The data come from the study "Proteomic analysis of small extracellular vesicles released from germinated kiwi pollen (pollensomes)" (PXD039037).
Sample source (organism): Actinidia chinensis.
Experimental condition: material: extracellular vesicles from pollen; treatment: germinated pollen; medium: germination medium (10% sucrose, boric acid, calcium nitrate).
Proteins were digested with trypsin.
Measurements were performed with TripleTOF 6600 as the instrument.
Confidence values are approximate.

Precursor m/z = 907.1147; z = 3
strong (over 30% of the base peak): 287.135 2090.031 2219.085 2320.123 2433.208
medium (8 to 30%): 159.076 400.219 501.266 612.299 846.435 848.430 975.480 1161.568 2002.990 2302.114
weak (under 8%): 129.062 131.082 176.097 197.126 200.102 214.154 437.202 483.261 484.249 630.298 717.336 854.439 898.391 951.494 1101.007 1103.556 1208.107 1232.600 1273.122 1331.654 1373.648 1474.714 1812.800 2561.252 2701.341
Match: SAQITESTDVNELVEKEPWLSSEK (0.90)
Precursor mass error: -0.5 ppm; Intensity explained: 83%; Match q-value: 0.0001; Protein: ATP citrate synthase (CEY00_Acc32812, A0A2R6P3H0); Protein positions: 31-54; Organism: Actinidia chinensis; Precursor neutral mass: 2718.322 Da
Labelled peaks: 131.08 a2; 159.08 b2; 200.10 int(AQ); 287.14 b3; 400.22 b4; 483.26 b5-18; 484.25 b5-17; 501.27 b5; 612.30 b6-18; 630.30 b6; 717.34 b7; 846.44 y7; 951.49 y16(2+); 975.48 y8; 1103.56 y9; 1208.11 y21-18(2+); 1232.60 y10; 2002.99 y17; 2090.03 y18; 2219.09 y19; 2302.11 y20-18; 2320.12 y20; 2433.21 y21; 2561.25 y22